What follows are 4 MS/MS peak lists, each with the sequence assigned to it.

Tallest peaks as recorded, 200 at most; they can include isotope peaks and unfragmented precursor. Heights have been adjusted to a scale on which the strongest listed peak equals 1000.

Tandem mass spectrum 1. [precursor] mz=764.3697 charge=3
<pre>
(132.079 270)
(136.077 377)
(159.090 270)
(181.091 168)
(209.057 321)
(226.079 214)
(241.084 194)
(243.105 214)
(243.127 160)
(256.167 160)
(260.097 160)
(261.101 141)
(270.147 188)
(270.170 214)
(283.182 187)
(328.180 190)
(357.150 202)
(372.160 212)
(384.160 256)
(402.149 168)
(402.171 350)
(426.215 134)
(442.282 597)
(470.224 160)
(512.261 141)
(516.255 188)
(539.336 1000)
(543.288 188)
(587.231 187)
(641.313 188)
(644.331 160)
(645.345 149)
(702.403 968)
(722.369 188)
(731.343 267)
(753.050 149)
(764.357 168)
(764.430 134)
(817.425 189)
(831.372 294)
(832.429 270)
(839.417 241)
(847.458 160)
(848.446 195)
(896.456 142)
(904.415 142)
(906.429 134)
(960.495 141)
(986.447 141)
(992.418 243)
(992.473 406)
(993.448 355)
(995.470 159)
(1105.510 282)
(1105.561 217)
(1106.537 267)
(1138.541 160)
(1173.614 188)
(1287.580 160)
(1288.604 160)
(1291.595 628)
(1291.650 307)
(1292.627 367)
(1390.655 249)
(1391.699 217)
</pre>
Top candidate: NQEELSSLVWIC(cam)TSTHSATK
Match confidence: 90%
Fragment matches: 1291.595 y11, 1105.510 y10, 159.090 imm W, 832.429 y8, 1390.655 y12, 839.417 y15^2, 226.079 b2-NH3, 243.105 b2, 543.288 y5, 644.331 y6, 960.495 y17^2

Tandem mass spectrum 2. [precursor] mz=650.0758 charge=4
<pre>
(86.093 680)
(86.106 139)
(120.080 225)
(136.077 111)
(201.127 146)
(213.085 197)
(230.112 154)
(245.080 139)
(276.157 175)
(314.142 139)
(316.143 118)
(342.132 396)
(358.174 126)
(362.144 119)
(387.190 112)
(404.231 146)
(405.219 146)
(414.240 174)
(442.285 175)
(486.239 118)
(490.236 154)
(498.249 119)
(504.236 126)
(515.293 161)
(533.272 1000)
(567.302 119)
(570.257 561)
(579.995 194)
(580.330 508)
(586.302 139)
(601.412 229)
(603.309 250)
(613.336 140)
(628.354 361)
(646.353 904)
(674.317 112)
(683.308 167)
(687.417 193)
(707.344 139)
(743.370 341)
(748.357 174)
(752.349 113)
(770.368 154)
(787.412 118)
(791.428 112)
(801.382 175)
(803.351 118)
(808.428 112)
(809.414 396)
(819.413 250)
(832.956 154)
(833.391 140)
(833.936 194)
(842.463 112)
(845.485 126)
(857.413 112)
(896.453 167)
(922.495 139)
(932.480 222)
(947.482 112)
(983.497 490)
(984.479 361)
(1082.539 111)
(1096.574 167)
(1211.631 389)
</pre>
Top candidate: FEVNISELPDEIDISSYIEQTR
Match confidence: 90%
Fragment matches: 533.272 y4, 646.353 y5, 983.497 y8, 809.414 y6, 342.132 PDE internal, 628.354 y5-H2O, 603.309 b5, 120.080 imm F, 932.480 b8, 801.382 b7-H2O, 414.240 VNIS internal, 896.453 y7, 1096.574 y9, 490.236 b4, 404.231 y3, 405.219 y6^2, 833.391 y14^2, 586.302 b5-NH3, 358.174 b3-H2O, 136.077 imm Y

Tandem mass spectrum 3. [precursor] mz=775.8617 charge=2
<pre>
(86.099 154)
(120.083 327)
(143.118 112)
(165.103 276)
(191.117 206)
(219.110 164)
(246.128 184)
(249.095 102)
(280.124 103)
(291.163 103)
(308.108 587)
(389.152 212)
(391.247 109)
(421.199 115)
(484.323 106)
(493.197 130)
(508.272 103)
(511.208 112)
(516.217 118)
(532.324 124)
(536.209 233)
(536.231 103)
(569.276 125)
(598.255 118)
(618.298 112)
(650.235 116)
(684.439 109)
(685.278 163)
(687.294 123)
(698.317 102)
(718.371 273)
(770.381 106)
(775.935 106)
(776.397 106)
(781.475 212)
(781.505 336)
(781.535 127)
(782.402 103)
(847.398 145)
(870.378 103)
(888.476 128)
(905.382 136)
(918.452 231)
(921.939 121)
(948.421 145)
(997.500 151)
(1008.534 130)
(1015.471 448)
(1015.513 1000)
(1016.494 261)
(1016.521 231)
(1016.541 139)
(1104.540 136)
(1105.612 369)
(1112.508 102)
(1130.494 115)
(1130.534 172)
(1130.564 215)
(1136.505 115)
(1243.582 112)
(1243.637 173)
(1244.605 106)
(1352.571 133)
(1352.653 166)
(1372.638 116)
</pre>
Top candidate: FC(cam)LDPAEGENSIAK
Match confidence: 90%
Fragment matches: 1015.513 y10, 308.108 b2, 120.083 imm F, 718.371 y7, 536.209 b4, 918.452 y9, 1016.521 y10 13C, 389.152 C(cam)LD internal, 1243.637 y12, 1130.534 y11, 86.099 imm L/I, 997.500 y10-H2O, 1112.508 y11-H2O

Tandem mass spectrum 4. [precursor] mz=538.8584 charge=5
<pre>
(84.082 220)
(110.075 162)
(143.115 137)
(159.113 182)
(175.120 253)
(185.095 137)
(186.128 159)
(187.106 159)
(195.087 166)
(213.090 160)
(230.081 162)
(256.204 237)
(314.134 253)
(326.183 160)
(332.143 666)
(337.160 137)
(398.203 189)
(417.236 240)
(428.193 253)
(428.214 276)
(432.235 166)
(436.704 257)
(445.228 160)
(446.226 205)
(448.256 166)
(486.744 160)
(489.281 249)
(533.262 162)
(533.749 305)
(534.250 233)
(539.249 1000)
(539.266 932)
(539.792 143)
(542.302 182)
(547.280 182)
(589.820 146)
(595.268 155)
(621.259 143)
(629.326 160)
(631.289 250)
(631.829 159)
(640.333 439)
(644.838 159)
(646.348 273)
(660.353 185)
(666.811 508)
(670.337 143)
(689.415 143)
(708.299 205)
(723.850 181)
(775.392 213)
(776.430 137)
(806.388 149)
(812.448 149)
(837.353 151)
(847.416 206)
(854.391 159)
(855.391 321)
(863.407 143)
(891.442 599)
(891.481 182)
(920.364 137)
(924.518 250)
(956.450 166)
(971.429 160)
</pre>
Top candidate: GHHLPSENLGKEPLDPDPSHSPSDK
Match confidence: 90%
Fragment matches: 332.143 b3, 855.391 b8-NH3, 533.749 y10^2, 428.214 y4-H2O, 436.704 b8^2, 314.134 b3-H2O, 428.193 b8-NH3^2, 417.236 a4, 534.250 y10^2 13C, 84.082 imm K-NH3, 446.226 y4, 195.087 b2, 533.262 y5, 445.228 b4, 629.326 b6, 854.391 y8, 621.259 PDPSHS internal

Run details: The material is from Homo sapiens. Raw data were re-searched with three search engines and a combined score under target-decoy FDR control. Runs are repeated analyses of the same fibroblast line, with no experimental groups. The protein sample was treated with trypsin for digestion. Measurements were performed with TripleTOF 5600 as the instrument.